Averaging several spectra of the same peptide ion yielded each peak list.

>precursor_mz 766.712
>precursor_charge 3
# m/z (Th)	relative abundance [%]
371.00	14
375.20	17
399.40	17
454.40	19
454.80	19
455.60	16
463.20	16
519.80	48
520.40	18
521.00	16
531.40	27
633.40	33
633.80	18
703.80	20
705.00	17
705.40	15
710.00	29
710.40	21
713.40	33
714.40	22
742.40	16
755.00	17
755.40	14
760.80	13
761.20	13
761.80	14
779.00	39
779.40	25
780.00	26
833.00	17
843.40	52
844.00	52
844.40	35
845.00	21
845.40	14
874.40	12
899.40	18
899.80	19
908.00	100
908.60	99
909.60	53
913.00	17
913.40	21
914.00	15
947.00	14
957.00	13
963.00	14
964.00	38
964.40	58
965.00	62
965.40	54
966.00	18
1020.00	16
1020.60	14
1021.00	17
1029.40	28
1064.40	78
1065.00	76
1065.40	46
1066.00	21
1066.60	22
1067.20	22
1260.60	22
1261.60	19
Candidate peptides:
1. AVAEIEEMC[+57.0215]NILQHEGVTVR	99%
Modified residues: carbamidomethylation on C9
Molecular formula: C96H160N28O33S2
Share of listed intensity explained: 36%
Bond coverage: 14 of 19
Protein match: Glycine amidinotransferase, mitochondrial (gatm, Q6PH19)
Protein's organism: Danio rerio
Peak identities: [(908.00, "y15^2"), (1064.40, "y18^2"), (964.40, "y16^2"), (843.40, "y14^2"), (519.80, "y13^3 or y9^2"), (779.00, "y13^2"), (713.40, "y12^2"), (633.40, "y11^2"), (1029.40, "y17^2"), (531.40, "y5"), (1260.60, "b11"), (913.40, "b16^2"), (1261.60, "b11+i"), (375.20, "y3"), (399.40, "y7^2"), (742.40, "b7"), (463.20, "y8^2"), (371.00, "b4"), (760.80, "p-H2O^3")]

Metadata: Sample: Danio rerio. Frag. method: CID. Fragment m/z values are accurate only to about 0.5.